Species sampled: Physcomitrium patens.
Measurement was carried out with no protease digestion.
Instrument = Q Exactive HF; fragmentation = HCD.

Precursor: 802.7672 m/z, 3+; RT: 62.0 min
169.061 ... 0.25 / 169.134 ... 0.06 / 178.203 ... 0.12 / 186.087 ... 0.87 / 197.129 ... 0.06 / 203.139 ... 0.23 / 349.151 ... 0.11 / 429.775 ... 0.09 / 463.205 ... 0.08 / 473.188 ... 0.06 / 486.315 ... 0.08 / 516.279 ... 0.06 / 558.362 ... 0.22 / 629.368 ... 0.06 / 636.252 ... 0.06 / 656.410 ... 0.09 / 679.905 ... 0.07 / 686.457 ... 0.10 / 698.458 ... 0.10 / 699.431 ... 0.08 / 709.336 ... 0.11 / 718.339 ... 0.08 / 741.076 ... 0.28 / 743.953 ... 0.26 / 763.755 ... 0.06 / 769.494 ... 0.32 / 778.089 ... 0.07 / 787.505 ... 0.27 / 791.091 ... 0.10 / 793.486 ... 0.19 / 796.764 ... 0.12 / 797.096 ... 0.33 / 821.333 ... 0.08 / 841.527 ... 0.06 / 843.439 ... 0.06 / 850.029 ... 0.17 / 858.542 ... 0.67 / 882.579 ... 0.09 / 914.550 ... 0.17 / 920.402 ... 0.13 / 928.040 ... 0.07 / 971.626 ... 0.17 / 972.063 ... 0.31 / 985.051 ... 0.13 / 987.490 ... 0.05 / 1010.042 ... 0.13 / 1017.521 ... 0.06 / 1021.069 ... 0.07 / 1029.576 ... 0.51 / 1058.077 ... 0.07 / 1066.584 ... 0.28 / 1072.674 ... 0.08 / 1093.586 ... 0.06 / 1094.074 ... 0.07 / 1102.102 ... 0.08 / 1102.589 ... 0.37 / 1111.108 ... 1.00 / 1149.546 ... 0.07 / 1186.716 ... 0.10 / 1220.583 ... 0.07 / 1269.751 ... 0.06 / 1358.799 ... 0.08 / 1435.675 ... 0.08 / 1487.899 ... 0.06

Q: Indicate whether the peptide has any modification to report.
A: No, there is none to report.

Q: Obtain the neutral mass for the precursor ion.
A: 2405.280 Da, found by subtracting 1.00728 from the m/z and multiplying the difference by 3.

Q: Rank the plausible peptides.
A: GQYDDELVKTANTIATKGKGILA
Match confidence: 0.99

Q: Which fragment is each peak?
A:
203.139,y2
558.362,y6
686.457,y7
787.505,y8
858.542,y9
429.775,y9^2
971.626,y10
486.315,y10^2
1072.674,y11
1186.716,y12
1358.799,y14
679.905,y14^2
743.953,y15^2
793.486,y16^2
850.029,y17^2
914.550,y18^2
972.063,y19^2
1029.576,y20^2
1111.108,y21^2
741.076,y21^3
186.087,b2
349.151,b3
821.333,b7
920.402,b8
1149.546,b10
1220.583,b11
1435.675,b13
718.339,b13^2
1017.521,b19^2
1102.589,b21^2
769.494,y8-H2O
1021.069,y20-NH3^2
1102.102,y21-H2O^2
169.061,b2-NH3
709.336,b13-H2O^2
1093.586,b21-H2O^2
1094.074,b21-NH3^2
796.764,precursor-H2O^3
797.096,precursor-NH3^3
473.188,internal-DDEL